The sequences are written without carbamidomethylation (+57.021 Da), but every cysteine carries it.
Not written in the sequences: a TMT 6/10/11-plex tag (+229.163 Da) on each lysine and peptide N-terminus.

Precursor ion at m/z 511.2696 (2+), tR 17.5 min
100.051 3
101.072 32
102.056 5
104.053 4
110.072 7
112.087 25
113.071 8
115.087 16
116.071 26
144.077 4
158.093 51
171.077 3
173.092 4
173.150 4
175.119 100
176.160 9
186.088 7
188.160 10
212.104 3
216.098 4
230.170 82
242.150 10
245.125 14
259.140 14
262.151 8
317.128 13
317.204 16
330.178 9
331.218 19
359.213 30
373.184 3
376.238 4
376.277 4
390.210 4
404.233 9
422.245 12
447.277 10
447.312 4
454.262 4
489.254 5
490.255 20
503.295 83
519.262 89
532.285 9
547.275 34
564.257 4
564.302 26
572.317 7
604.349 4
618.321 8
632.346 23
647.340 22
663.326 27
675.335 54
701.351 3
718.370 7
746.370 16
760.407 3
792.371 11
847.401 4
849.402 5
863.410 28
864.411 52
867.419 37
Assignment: EMGQATR (prob. 0.99)
Calculated mass: 1020.5225 Da | Precursor mass error: +2.1 ppm | Source protein: Cartilage intermediate layer protein 2 (Cilp2, D3Z7H8) | Protein's organism: Mus musculus | Order not fixed by the main ion series: none
Annotated peaks: 101.072 [immonium Q], 102.056 [immonium E], 104.053 [immonium M], 112.087 [immonium R-NH3], 158.093 [y1-NH3+], 175.119 [y1+], 230.170 [whole tag], 259.140 [y2-NH3+], 317.128 [internal-MGQ], 330.178 [y3-NH3+], 331.218 [a1+], 359.213 [b1+], 490.255 [b2+], 532.285 [y5+], 547.275 [b3+], 647.340 [a4+], 663.326 [y6+], 675.335 [b4+], 746.370 [b5+]

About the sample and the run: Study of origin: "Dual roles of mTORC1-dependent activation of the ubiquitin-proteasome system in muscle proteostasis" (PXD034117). Material from Mus musculus was analysed. The sample: material: skeletal muscle. Digestion enzyme: trypsin. The measurements were made on Q Exactive HF.